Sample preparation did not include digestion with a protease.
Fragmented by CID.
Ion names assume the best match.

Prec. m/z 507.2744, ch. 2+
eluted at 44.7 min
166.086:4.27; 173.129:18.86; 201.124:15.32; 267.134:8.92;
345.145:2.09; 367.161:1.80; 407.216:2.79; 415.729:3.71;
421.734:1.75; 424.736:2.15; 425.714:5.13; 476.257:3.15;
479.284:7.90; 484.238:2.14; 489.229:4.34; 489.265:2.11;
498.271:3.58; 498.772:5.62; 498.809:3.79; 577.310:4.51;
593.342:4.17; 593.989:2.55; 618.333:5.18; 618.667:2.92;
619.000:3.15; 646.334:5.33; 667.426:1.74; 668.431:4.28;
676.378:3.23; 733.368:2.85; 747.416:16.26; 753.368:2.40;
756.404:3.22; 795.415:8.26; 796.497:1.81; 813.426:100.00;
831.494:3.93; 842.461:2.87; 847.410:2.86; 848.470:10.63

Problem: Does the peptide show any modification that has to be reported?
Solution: No.

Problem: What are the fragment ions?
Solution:
166.086 y1
267.134 y2
593.342 y5
756.404 y6
813.426 y7
407.216 y7 2+
201.124 b2
577.310 b5
676.378 b6
747.416 b7
848.470 b8
424.736 b8 2+
795.415 y7-H2O
415.729 b8-H2O 2+
173.129 a2
498.271 prec-H2O 2+

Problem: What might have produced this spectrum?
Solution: TVGYRVATF
Assignment confidence: confident, 99%
Further peaks fit a co-eluting peptide: SARSMLSNF/2 at m/z 506.75, with y3 367.161, b6 646.334, b7 733.368, b8 847.410